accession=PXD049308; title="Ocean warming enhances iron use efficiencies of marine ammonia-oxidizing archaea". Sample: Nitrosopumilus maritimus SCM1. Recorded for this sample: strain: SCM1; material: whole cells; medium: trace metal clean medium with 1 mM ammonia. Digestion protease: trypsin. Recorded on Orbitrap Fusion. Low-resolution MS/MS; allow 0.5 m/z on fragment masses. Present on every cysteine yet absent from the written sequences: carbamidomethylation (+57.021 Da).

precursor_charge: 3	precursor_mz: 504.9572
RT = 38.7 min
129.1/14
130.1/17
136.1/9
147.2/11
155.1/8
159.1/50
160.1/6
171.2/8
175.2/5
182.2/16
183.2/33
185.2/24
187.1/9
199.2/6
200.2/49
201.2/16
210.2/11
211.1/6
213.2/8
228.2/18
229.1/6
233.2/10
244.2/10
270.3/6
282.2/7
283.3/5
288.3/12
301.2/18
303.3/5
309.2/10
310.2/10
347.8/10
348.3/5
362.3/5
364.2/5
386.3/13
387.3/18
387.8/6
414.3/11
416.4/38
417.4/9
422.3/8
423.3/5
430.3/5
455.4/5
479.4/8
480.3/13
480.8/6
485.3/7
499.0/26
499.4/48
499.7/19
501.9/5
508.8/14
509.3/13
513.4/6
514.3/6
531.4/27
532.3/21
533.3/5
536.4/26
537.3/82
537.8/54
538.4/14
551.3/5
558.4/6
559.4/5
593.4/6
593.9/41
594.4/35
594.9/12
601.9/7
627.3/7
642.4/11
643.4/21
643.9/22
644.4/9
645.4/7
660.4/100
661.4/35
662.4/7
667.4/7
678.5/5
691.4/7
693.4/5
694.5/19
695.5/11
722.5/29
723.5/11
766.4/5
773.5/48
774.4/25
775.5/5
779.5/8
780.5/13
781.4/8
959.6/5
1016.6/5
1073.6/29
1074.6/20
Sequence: QVVLGGWIEDLRK
ID confidence: 99%
PTMs: none; Elemental formula: C69H113N19O19; Matched intensity: 55%; Cleavages seen: 11 of 12; Order not fixed by the main ion series: Q1-V2
Ions assigned:
| m/z | ion |
|---|---|
| 147.2 | y1 |
| 303.3 | y2 |
| 416.4 | y3 |
| 531.4 | y4 |
| 660.4 | y5 |
| 773.5 | y6 |
| 387.3 | y6++ |
| 959.6 | y7 |
| 1016.6 | y8 |
| 508.8 | y8++ |
| 1073.6 | y9 |
| 537.3 | y9++ |
| 593.9 | y10++ |
| 228.2 | b2 |
| 129.1 | y1-H2O |
| 130.1 | y1-NH3 |
| 513.4 | y4-H2O |
| 514.3 | y4-NH3 |
| 642.4 | y5-H2O |
| 210.2 | b2-H2O |
| 309.2 | b3-H2O |
| 422.3 | b4-H2O |
| 479.4 | b5-H2O |
| 536.4 | b6-H2O |
| 722.5 | b7-H2O |
| 200.2 | a2 |
| 480.3 | y7++ or b5-NH3 |
| 643.4 | y5-NH3 or y11++ |
| 499.4 | p-H2O+++ |
| 159.1 | Imm-W |
| 417.4 | y3 isotope |
| 661.4 | y5 isotope |
| 723.5 | b7-H2O isotope |
| 774.4 | y6 isotope |
| 1074.6 | y9 isotope |